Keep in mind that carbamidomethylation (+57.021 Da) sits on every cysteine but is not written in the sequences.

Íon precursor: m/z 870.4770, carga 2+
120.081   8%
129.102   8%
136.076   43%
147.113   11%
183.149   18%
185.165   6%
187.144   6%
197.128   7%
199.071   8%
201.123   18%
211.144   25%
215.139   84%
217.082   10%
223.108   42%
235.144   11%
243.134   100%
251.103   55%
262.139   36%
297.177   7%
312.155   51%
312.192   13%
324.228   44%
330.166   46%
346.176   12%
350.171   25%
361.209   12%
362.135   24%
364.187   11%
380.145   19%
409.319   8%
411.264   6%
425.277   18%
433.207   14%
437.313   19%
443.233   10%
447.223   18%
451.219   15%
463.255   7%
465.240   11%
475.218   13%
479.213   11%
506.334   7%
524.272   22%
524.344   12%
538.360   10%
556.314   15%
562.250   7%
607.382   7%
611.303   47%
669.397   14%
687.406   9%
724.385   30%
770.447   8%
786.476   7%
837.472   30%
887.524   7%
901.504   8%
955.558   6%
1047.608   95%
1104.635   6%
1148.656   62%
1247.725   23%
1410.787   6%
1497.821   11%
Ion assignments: 147.11 y1+ | 262.14 y2+ | 361.21 y3+ | 524.27 y4+ | 611.30 y5+ | 724.39 y6+ | 837.47 y7+ | 1047.61 y9+ | 1148.66 y10+ | 1247.73 y11+ | 1410.79 y12+ | 1497.82 y13+ | 243.13 b2+ | 330.17 b3+ | 129.10 y1-H2O+ | 312.16 b3-H2O+ | 475.22 b4-H2O+ | 215.14 a2+ | 183.15 internal PI-CO | 199.07 internal ES-H2O | 201.12 internal VT | 211.14 internal PI | 217.08 internal ES | 223.11 internal SY-CO | 251.10 internal SY | 312.19 internal TPI | 324.23 internal PIL | 346.18 internal YVT-H2O | 350.17 internal SYV | 362.14 internal ESY-H2O | 364.19 internal YVT | 380.15 internal ESY | 425.28 internal TPIL | 437.31 internal PILL | 451.22 internal SYVT | 463.26 internal LSYV | 479.21 internal ESYV | 524.34 internal PILLS | 687.41 internal PILLSY | 136.08 imm. Y
Possible peptides:
  IESYVTPILLSYVDK, 99%
Backbone bonds with an ion: 12 of 14
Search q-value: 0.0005
Observed mass: 1738.939 Da
Order not shown by the fragments: I1-E2, P7-I8

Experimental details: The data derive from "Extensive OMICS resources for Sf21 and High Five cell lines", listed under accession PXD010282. The study's record names Spodoptera frugiperda and Trichoplusia ni. Recorded for this sample: strain: Sf21; material: cells; extract: tryptic peptides, high pH reversed-phase prefractionated; method: MaxQuant Andromeda peak list, HCD FTMS. The digestion used trypsin. Note that fragments of known charge are reported as if singly charged.